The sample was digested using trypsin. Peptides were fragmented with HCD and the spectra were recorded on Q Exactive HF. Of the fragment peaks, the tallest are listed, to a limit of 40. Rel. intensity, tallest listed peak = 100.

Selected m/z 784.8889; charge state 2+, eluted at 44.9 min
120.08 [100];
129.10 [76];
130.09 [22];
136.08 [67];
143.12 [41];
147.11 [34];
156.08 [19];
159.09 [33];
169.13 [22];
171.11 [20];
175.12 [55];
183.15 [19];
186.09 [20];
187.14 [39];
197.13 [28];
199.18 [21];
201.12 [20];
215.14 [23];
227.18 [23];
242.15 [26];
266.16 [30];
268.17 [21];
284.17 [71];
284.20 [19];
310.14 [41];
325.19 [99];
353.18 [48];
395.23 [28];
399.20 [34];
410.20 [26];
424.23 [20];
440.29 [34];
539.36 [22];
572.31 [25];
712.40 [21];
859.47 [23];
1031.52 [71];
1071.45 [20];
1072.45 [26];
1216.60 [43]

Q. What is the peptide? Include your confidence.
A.
* (pyro)-QAAVGQGDFSLLDHK - 0.99

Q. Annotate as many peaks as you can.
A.
| m/z | ion |
|---|---|
| 120.08 | F immonium |
| 129.10 | y_1-H2O+ |
| 130.09 | y_1-NH3+ |
| 147.11 | y_1+ |
| 242.15 | internal AAV |
| 266.16 | y_2-H2O+ |
| 284.17 | y_2+ |
| 325.19 | a_4+ |
| 353.18 | b_4+ |
| 399.20 | y_3+ |
| 410.20 | b_5+ |
| 712.40 | y_6+ |
| 859.47 | y_7+ |
| 1031.52 | y_9+ |
| 1216.60 | y_11+ |